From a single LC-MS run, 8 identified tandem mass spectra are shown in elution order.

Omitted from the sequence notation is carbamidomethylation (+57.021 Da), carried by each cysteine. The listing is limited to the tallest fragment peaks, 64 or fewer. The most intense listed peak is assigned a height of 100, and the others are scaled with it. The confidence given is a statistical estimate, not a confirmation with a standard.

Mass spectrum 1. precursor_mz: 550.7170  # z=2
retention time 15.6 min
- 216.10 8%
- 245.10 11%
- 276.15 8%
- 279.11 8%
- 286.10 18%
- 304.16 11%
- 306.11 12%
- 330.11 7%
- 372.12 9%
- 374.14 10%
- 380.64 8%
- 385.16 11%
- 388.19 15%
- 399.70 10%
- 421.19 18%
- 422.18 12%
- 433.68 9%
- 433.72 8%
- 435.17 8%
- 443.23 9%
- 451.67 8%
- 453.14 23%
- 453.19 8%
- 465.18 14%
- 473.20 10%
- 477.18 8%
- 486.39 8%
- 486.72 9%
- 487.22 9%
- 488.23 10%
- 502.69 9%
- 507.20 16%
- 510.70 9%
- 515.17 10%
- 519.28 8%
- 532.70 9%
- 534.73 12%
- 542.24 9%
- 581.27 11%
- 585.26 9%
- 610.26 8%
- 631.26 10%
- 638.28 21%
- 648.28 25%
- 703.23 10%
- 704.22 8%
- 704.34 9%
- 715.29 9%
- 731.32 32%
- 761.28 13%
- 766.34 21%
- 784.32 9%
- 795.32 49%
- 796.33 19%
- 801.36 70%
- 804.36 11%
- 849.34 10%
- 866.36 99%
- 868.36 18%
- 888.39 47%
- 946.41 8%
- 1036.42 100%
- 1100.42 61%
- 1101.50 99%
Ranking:
1. SM[Oxidation]AM[Oxidation]NEEEK (confident, 99%)
Modified residues: oxidation on M2 and oxidation on M4 | Backbone bonds with an ion: 5 of 8 | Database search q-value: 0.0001
Annotated peaks:
- 216.10 8% unknown
- 245.10 11% unknown
- 276.15 8% y2
- 279.11 8% unknown
- 286.10 18% unknown
- 304.16 11% unknown
- 306.11 12% b3
- 330.11 7% unknown
- 372.12 9% unknown
- 374.14 10% unknown
- 380.64 8% unknown
- 385.16 11% unknown
- 388.19 15% unknown
- 399.70 10% unknown
- 421.19 18% unknown
- 422.18 12% unknown
- 433.68 9% y7++
- 433.72 8% unknown
- 435.17 8% unknown
- 443.23 9% unknown
- 451.67 8% unknown
- 453.14 23% b4
- 453.19 8% unknown
- 465.18 14% unknown
- 473.20 10% unknown
- 477.18 8% unknown
- 486.39 8% unknown
- 486.72 9% unknown
- 487.22 9% unknown
- 488.23 10% unknown
- 502.69 9% unknown
- 507.20 16% y8++
- 510.70 9% unknown
- 515.17 10% unknown
- 519.28 8% unknown
- 532.70 9% unknown
- 534.73 12% unknown
- 542.24 9% unknown
- 581.27 11% unknown
- 585.26 9% unknown
- 610.26 8% unknown
- 631.26 10% y5-NH3
- 638.28 21% unknown
- 648.28 25% y5
- 703.23 10% unknown
- 704.22 8% unknown
- 704.34 9% unknown
- 715.29 9% unknown
- 731.32 32% y6-CH4SO
- 761.28 13% b7-CH4SO
- 766.34 21% unknown
- 784.32 9% unknown
- 795.32 49% y6
- 796.33 19% unknown
- 801.36 70% unknown
- 804.36 11% unknown
- 849.34 10% y7-NH3
- 866.36 99% y7
- 868.36 18% unknown
- 888.39 47% unknown
- 946.41 8% unknown
- 1036.42 100% unknown
- 1100.42 61% parent
- 1101.50 99% unknown

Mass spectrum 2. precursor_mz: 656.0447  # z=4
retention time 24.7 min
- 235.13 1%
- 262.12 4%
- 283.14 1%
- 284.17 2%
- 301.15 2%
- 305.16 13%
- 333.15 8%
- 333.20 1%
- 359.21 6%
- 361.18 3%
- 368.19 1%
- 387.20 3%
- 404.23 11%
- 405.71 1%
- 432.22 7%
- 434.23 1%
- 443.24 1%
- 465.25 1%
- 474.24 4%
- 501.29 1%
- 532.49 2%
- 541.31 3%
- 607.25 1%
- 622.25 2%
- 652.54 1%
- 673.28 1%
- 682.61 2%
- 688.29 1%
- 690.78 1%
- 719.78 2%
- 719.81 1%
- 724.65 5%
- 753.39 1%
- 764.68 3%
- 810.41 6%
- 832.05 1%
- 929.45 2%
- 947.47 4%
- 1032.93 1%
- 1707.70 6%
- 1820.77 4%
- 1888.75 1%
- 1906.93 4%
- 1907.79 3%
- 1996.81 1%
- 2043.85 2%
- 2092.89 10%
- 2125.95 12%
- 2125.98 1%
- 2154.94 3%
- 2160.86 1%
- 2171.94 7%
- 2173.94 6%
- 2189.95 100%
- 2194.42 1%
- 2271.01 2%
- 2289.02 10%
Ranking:
1. AGGFVPGGASLHNCM[Oxidation]SDHGPDVASHK (fairly confident, 90%)
Modified residues: oxidation on M15 | Backbone bonds with an ion: 11 of 25 | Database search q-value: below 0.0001
Annotated peaks:
- 235.13 1% unknown
- 262.12 4% int GGF
- 283.14 1% int PGGA
- 284.17 2% y2
- 301.15 2% unknown
- 305.16 13% a4
- 333.15 8% b4
- 333.20 1% unknown
- 359.21 6% unknown
- 361.18 3% int GGFV
- 368.19 1% y7-H2O++
- 387.20 3% unknown
- 404.23 11% a5
- 405.71 1% y8++
- 432.22 7% b5
- 434.23 1% unknown
- 443.24 1% unknown
- 465.25 1% unknown
- 474.24 4% y9++
- 501.29 1% unknown
- 532.49 2% unknown
- 541.31 3% y5
- 607.25 1% unknown
- 622.25 2% unknown
- 652.54 1% unknown
- 673.28 1% unknown
- 682.61 2% unknown
- 688.29 1% unknown
- 690.78 1% unknown
- 719.78 2% unknown
- 719.81 1% y13-H2O++
- 724.65 5% unknown
- 753.39 1% y7
- 764.68 3% unknown
- 810.41 6% y8
- 832.05 1% unknown
- 929.45 2% y9-H2O
- 947.47 4% y9
- 1032.93 1% unknown
- 1707.70 6% y15
- 1820.77 4% y16
- 1888.75 1% unknown
- 1906.93 4% unknown
- 1907.79 3% y17
- 1996.81 1% unknown
- 2043.85 2% unknown
- 2092.89 10% y20
- 2125.95 12% y21-CH4SO
- 2125.98 1% unknown
- 2154.94 3% unknown
- 2160.86 1% unknown
- 2171.94 7% y21-H2O
- 2173.94 6% unknown
- 2189.95 100% y21
- 2194.42 1% unknown
- 2271.01 2% y22-H2O
- 2289.02 10% y22

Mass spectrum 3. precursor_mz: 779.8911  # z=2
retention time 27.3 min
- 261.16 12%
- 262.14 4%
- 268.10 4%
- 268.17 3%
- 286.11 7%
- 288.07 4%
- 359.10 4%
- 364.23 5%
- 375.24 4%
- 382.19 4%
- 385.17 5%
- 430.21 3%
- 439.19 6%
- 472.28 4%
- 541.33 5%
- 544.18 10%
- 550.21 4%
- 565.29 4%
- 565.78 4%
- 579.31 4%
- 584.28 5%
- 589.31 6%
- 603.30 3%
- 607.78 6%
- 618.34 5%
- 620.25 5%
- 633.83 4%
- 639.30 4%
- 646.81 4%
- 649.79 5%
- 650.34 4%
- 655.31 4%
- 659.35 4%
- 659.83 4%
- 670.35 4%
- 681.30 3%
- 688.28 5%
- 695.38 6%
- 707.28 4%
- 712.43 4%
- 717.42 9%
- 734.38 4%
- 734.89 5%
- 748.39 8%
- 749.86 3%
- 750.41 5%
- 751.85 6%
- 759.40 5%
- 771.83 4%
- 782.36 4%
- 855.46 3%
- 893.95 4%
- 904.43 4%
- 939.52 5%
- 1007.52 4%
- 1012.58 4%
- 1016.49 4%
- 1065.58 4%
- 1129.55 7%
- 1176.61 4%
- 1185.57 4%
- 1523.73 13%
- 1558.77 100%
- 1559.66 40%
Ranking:
1. MQGLM[Oxidation]QHGALTLDK (fairly confident, 90%)
Modified residues: oxidation on M5 | Backbone bonds with an ion: 4 of 13 | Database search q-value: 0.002
Annotated peaks:
- 261.16 12% unknown
- 262.14 4% y2
- 268.10 4% unknown
- 268.17 3% unknown
- 286.11 7% unknown
- 288.07 4% unknown
- 359.10 4% unknown
- 364.23 5% unknown
- 375.24 4% unknown
- 382.19 4% unknown
- 385.17 5% unknown
- 430.21 3% b4
- 439.19 6% unknown
- 472.28 4% unknown
- 541.33 5% unknown
- 544.18 10% unknown
- 550.21 4% unknown
- 565.29 4% y10++
- 565.78 4% unknown
- 579.31 4% unknown
- 584.28 5% b11-NH3++
- 589.31 6% unknown
- 603.30 3% unknown
- 607.78 6% unknown
- 618.34 5% y12-CH4SO++
- 620.25 5% unknown
- 633.83 4% unknown
- 639.30 4% unknown
- 646.81 4% unknown
- 649.79 5% unknown
- 650.34 4% y12++
- 655.31 4% unknown
- 659.35 4% unknown
- 659.83 4% unknown
- 670.35 4% unknown
- 681.30 3% unknown
- 688.28 5% b6-NH3
- 695.38 6% unknown
- 707.28 4% unknown
- 712.43 4% unknown
- 717.42 9% y7
- 734.38 4% unknown
- 734.89 5% unknown
- 748.39 8% unknown
- 749.86 3% unknown
- 750.41 5% unknown
- 751.85 6% unknown
- 759.40 5% unknown
- 771.83 4% unknown
- 782.36 4% unknown
- 855.46 3% unknown
- 893.95 4% unknown
- 904.43 4% unknown
- 939.52 5% unknown
- 1007.52 4% unknown
- 1012.58 4% unknown
- 1016.49 4% unknown
- 1065.58 4% unknown
- 1129.55 7% y10
- 1176.61 4% unknown
- 1185.57 4% unknown
- 1523.73 13% unknown
- 1558.77 100% parent
- 1559.66 40% unknown

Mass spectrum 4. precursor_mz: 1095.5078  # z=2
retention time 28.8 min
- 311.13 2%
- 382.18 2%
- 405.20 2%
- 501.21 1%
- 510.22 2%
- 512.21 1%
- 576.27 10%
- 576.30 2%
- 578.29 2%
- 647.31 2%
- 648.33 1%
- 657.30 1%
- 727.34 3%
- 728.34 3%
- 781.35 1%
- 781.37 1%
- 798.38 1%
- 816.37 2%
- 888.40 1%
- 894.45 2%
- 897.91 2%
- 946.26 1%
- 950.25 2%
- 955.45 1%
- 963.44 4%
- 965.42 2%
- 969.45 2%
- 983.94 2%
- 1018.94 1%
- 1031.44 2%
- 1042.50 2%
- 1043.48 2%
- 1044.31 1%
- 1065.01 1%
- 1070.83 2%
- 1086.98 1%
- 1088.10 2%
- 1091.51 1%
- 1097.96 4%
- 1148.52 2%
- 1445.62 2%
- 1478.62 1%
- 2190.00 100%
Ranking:
1. GVAGDQQAALMGQGCVAPGQM[Oxidation]K (fairly confident, 90%)
Modified residues: oxidation on M21 | Backbone bonds with an ion: 7 of 21 | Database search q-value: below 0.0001
Annotated peaks:
- 311.13 2% unknown
- 382.18 2% b5-H2O
- 405.20 2% unknown
- 501.21 1% unknown
- 510.22 2% b6-H2O
- 512.21 1% unknown
- 576.27 10% y5
- 576.30 2% unknown
- 578.29 2% unknown
- 647.31 2% y6
- 648.33 1% unknown
- 657.30 1% unknown
- 727.34 3% b8
- 728.34 3% unknown
- 781.35 1% b9-NH3
- 781.37 1% unknown
- 798.38 1% b9
- 816.37 2% unknown
- 888.40 1% unknown
- 894.45 2% b10-NH3
- 897.91 2% unknown
- 946.26 1% unknown
- 950.25 2% unknown
- 955.45 1% unknown
- 963.44 4% y9
- 965.42 2% unknown
- 969.45 2% unknown
- 983.94 2% unknown
- 1018.94 1% unknown
- 1031.44 2% unknown
- 1042.50 2% b11
- 1043.48 2% unknown
- 1044.31 1% unknown
- 1065.01 1% unknown
- 1070.83 2% unknown
- 1086.98 1% parent-NH3++
- 1088.10 2% unknown
- 1091.51 1% y10
- 1097.96 4% unknown
- 1148.52 2% y11
- 1445.62 2% unknown
- 1478.62 1% unknown
- 2190.00 100% parent

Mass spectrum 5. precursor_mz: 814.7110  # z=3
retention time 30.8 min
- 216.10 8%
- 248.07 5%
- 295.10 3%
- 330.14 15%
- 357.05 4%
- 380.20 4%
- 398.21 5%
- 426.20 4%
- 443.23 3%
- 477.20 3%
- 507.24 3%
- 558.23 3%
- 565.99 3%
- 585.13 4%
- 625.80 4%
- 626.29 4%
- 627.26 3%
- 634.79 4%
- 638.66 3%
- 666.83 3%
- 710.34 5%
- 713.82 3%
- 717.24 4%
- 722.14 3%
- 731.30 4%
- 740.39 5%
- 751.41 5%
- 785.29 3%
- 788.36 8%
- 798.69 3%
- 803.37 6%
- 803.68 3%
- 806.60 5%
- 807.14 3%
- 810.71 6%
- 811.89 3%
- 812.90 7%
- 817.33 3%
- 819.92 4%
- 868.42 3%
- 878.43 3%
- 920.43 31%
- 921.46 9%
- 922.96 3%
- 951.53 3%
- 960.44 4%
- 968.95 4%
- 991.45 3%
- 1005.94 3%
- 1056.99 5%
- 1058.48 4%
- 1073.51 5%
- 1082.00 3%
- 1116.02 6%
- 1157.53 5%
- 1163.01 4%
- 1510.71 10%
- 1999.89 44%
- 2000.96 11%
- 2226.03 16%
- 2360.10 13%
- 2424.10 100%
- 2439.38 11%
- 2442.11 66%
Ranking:
1. QSNLCSEIM[Oxidation]LHTGTDHLGQER (fairly confident, 90%)
Modified residues: oxidation on M9 | Backbone bonds with an ion: 8 of 20 | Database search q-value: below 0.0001
Annotated peaks:
- 216.10 8% b2
- 248.07 5% unknown
- 295.10 3% unknown
- 330.14 15% b3
- 357.05 4% unknown
- 380.20 4% unknown
- 398.21 5% unknown
- 426.20 4% b4-NH3
- 443.23 3% b4
- 477.20 3% int SEIM[Oxidation]
- 507.24 3% unknown
- 558.23 3% unknown
- 565.99 3% unknown
- 585.13 4% unknown
- 625.80 4% y11++
- 626.29 4% unknown
- 627.26 3% unknown
- 634.79 4% unknown
- 638.66 3% unknown
- 666.83 3% unknown
- 710.34 5% unknown
- 713.82 3% unknown
- 717.24 4% unknown
- 722.14 3% unknown
- 731.30 4% unknown
- 740.39 5% unknown
- 751.41 5% unknown
- 785.29 3% unknown
- 788.36 8% unknown
- 798.69 3% unknown
- 803.37 6% unknown
- 803.68 3% unknown
- 806.60 5% unknown
- 807.14 3% unknown
- 810.71 6% unknown
- 811.89 3% unknown
- 812.90 7% unknown
- 817.33 3% unknown
- 819.92 4% unknown
- 868.42 3% y15-NH3++
- 878.43 3% unknown
- 920.43 31% y16++
- 921.46 9% unknown
- 922.96 3% unknown
- 951.53 3% unknown
- 960.44 4% unknown
- 968.95 4% unknown
- 991.45 3% y17-H2O++
- 1005.94 3% b18++
- 1056.99 5% y18++
- 1058.48 4% unknown
- 1073.51 5% unknown
- 1082.00 3% unknown
- 1116.02 6% unknown
- 1157.53 5% y20++
- 1163.01 4% unknown
- 1510.71 10% y13
- 1999.89 44% y17
- 2000.96 11% unknown
- 2226.03 16% unknown
- 2360.10 13% unknown
- 2424.10 100% unknown
- 2439.38 11% unknown
- 2442.11 66% parent

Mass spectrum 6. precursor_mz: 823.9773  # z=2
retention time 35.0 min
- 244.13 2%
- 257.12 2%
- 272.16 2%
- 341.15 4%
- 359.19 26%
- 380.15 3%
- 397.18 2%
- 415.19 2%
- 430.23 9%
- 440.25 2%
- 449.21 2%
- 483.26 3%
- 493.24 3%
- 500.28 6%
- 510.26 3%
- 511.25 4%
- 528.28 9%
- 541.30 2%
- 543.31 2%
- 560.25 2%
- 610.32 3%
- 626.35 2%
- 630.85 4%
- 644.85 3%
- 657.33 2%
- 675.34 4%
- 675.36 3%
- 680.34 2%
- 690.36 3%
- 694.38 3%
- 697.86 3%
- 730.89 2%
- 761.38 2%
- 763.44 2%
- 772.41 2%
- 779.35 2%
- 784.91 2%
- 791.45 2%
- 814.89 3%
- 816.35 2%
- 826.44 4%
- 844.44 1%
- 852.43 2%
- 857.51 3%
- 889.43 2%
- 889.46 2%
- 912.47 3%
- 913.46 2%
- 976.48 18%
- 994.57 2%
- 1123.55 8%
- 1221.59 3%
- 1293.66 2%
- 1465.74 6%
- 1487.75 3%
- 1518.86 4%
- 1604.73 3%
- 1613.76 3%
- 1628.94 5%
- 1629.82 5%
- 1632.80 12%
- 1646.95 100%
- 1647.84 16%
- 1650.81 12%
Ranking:
1. KPVDTLHPSLEAVLK (fairly confident, 90%)
Modified residues: none | Backbone bonds with an ion: 6 of 14 | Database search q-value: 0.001
Annotated peaks:
- 244.13 2% unknown
- 257.12 2% unknown
- 272.16 2% unknown
- 341.15 4% unknown
- 359.19 26% unknown
- 380.15 3% unknown
- 397.18 2% unknown
- 415.19 2% unknown
- 430.23 9% unknown
- 440.25 2% b4
- 449.21 2% unknown
- 483.26 3% unknown
- 493.24 3% unknown
- 500.28 6% unknown
- 510.26 3% unknown
- 511.25 4% unknown
- 528.28 9% unknown
- 541.30 2% b5
- 543.31 2% unknown
- 560.25 2% unknown
- 610.32 3% unknown
- 626.35 2% unknown
- 630.85 4% unknown
- 644.85 3% b12++
- 657.33 2% unknown
- 675.34 4% unknown
- 675.36 3% unknown
- 680.34 2% unknown
- 690.36 3% unknown
- 694.38 3% b13++
- 697.86 3% unknown
- 730.89 2% unknown
- 761.38 2% unknown
- 763.44 2% a7
- 772.41 2% unknown
- 779.35 2% unknown
- 784.91 2% unknown
- 791.45 2% b7
- 814.89 3% unknown
- 816.35 2% unknown
- 826.44 4% unknown
- 844.44 1% unknown
- 852.43 2% unknown
- 857.51 3% unknown
- 889.43 2% unknown
- 889.46 2% unknown
- 912.47 3% unknown
- 913.46 2% unknown
- 976.48 18% unknown
- 994.57 2% unknown
- 1123.55 8% unknown
- 1221.59 3% unknown
- 1293.66 2% unknown
- 1465.74 6% unknown
- 1487.75 3% unknown
- 1518.86 4% y14
- 1604.73 3% unknown
- 1613.76 3% unknown
- 1628.94 5% unknown
- 1629.82 5% unknown
- 1632.80 12% unknown
- 1646.95 100% parent
- 1647.84 16% unknown
- 1650.81 12% unknown

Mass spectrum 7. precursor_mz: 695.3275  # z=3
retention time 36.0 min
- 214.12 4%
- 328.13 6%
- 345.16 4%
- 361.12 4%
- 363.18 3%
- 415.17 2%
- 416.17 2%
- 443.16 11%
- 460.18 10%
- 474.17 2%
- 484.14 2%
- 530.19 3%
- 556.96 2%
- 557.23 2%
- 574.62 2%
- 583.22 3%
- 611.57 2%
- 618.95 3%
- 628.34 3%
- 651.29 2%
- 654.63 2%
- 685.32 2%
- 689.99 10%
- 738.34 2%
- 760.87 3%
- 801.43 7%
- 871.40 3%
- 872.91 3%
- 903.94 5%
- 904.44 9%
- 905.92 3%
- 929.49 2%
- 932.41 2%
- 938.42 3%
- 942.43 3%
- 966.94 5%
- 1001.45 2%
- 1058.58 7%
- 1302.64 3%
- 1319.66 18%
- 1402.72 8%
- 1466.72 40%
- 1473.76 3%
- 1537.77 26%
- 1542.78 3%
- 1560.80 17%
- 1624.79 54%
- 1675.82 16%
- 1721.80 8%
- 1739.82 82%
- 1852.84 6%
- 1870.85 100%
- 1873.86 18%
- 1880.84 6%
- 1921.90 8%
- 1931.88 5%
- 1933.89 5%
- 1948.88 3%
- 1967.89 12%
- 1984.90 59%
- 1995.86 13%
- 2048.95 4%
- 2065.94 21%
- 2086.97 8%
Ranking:
1. VNMDSAFNM[Oxidation]TRPVIEGMR (confident, 99%)
Modified residues: oxidation on M9 | Backbone bonds with an ion: 10 of 17 | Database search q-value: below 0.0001
Annotated peaks:
- 214.12 4% b2
- 328.13 6% b3-NH3
- 345.16 4% b3
- 361.12 4% int NMD
- 363.18 3% y3
- 415.17 2% unknown
- 416.17 2% unknown
- 443.16 11% b4-NH3
- 460.18 10% b4
- 474.17 2% unknown
- 484.14 2% unknown
- 530.19 3% b5-NH3
- 556.96 2% unknown
- 557.23 2% unknown
- 574.62 2% unknown
- 583.22 3% unknown
- 611.57 2% unknown
- 618.95 3% unknown
- 628.34 3% unknown
- 651.29 2% unknown
- 654.63 2% unknown
- 685.32 2% unknown
- 689.99 10% unknown
- 738.34 2% unknown
- 760.87 3% y13-NH3++
- 801.43 7% y7
- 871.40 3% unknown
- 872.91 3% unknown
- 903.94 5% unknown
- 904.44 9% unknown
- 905.92 3% unknown
- 929.49 2% unknown
- 932.41 2% unknown
- 938.42 3% unknown
- 942.43 3% unknown
- 966.94 5% unknown
- 1001.45 2% unknown
- 1058.58 7% y9
- 1302.64 3% y11-NH3
- 1319.66 18% y11
- 1402.72 8% y12-CH4SO
- 1466.72 40% y12
- 1473.76 3% y13-CH4SO
- 1537.77 26% y13
- 1542.78 3% unknown
- 1560.80 17% y14-CH4SO
- 1624.79 54% y14
- 1675.82 16% y15-CH4SO
- 1721.80 8% b15
- 1739.82 82% y15
- 1852.84 6% y16-H2O
- 1870.85 100% y16
- 1873.86 18% unknown
- 1880.84 6% unknown
- 1921.90 8% unknown
- 1931.88 5% unknown
- 1933.89 5% unknown
- 1948.88 3% unknown
- 1967.89 12% y17-NH3
- 1984.90 59% y17
- 1995.86 13% unknown
- 2048.95 4% unknown
- 2065.94 21% unknown
- 2086.97 8% unknown

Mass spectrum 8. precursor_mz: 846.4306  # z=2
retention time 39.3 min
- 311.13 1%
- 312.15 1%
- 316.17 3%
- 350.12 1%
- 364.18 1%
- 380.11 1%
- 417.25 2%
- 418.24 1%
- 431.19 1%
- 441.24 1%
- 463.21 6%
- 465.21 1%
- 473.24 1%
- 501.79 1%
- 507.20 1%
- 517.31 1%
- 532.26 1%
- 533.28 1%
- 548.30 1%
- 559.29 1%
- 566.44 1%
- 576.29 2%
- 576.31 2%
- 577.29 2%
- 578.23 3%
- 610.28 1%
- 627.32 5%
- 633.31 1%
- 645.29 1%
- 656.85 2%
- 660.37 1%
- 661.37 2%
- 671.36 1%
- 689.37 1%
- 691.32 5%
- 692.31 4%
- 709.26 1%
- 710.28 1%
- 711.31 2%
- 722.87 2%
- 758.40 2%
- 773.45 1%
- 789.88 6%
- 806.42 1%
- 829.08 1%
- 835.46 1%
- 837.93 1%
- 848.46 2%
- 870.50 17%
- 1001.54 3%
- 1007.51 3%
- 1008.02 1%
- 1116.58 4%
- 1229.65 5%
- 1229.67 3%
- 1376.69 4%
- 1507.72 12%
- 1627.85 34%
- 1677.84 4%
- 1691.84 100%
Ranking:
1. IAMM[Oxidation]LDMPLKDIER (confident, 99%)
Modified residues: oxidation on M4 | Backbone bonds with an ion: 10 of 13 | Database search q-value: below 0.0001
Annotated peaks:
- 311.13 1% unknown
- 312.15 1% unknown
- 316.17 3% b3
- 350.12 1% int AMM[Oxidation]
- 364.18 1% unknown
- 380.11 1% unknown
- 417.25 2% y3
- 418.24 1% unknown
- 431.19 1% unknown
- 441.24 1% unknown
- 463.21 6% b4
- 465.21 1% unknown
- 473.24 1% unknown
- 501.79 1% unknown
- 507.20 1% unknown
- 517.31 1% unknown
- 532.26 1% unknown
- 533.28 1% unknown
- 548.30 1% unknown
- 559.29 1% unknown
- 566.44 1% unknown
- 576.29 2% b5
- 576.31 2% unknown
- 577.29 2% unknown
- 578.23 3% unknown
- 610.28 1% unknown
- 627.32 5% b6-CH4SO
- 633.31 1% unknown
- 645.29 1% unknown
- 656.85 2% unknown
- 660.37 1% y5
- 661.37 2% unknown
- 671.36 1% unknown
- 689.37 1% unknown
- 691.32 5% b6
- 692.31 4% unknown
- 709.26 1% unknown
- 710.28 1% unknown
- 711.31 2% unknown
- 722.87 2% unknown
- 758.40 2% unknown
- 773.45 1% y6
- 789.88 6% y13++
- 806.42 1% unknown
- 829.08 1% unknown
- 835.46 1% unknown
- 837.93 1% parent-NH3++
- 848.46 2% unknown
- 870.50 17% y7
- 1001.54 3% y8
- 1007.51 3% unknown
- 1008.02 1% unknown
- 1116.58 4% y9
- 1229.65 5% y10
- 1229.67 3% unknown
- 1376.69 4% y11
- 1507.72 12% y12
- 1627.85 34% unknown
- 1677.84 4% unknown
- 1691.84 100% parent

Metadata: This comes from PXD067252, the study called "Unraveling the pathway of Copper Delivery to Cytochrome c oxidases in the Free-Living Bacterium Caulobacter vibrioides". Sample: Caulobacter vibrioides NA1000. Enzyme used for proteolysis: trypsin. Instrument for these spectra: timsTOF Pro.